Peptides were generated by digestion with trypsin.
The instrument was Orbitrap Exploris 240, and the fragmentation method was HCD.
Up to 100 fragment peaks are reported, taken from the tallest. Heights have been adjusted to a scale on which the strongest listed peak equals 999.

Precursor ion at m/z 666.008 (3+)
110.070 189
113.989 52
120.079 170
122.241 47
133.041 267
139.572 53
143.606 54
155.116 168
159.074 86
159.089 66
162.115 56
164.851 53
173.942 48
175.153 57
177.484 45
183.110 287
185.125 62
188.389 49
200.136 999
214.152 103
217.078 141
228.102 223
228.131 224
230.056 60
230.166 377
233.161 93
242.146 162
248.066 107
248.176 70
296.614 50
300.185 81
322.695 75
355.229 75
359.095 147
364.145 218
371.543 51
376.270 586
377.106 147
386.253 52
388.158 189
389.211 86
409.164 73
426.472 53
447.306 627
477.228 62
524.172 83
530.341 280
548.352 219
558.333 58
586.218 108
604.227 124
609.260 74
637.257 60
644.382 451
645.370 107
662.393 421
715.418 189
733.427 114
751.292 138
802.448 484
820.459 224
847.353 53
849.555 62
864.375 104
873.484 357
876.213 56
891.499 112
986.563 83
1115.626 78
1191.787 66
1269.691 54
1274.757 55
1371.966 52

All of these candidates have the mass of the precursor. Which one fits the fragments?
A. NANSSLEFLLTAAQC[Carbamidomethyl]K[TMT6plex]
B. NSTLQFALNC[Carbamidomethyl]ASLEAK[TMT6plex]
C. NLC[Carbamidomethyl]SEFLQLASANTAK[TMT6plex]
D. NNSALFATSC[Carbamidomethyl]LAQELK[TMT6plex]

NLC[Carbamidomethyl]SEFLQLASANTAK[TMT6plex], choice C. Ion matches (b and y): 1 for A, 2 for B, 10 for C and 1 for D.

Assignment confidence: almost certain, 99%
Assigned peaks:
200.136 a2
447.306 y2
376.270 y1
802.448 y6-H2O
644.382 y4-H2O
662.393 y4
230.166 tag ion
873.484 y7-H2O
530.341 y3-H2O
133.041 C(cam) immonium
228.131 b2
820.459 y6
548.352 y3
364.145 SEF internal
715.418 y5-H2O
388.158 b3
120.079 F immonium
242.146 LQ internal
359.095 C[Carbamidomethyl]SE-H2O internal
377.106 C[Carbamidomethyl]SE internal
217.078 SE internal
751.292 b6
604.227 b5
733.427 y5
891.499 y7
586.218 b5-H2O
248.066 C[Carbamidomethyl]S internal
645.370 y4-NH3
864.375 b7
214.152 LQ-CO internal
389.211 FLQ internal
159.074 AS internal
986.563 y8-H2O
524.172 C[Carbamidomethyl]SEF internal
355.229 LQL internal
322.695 y4-H2O^2+
185.125 LA internal
477.228 SEFL internal
230.056 C[Carbamidomethyl]S-H2O internal
847.353 b7-NH3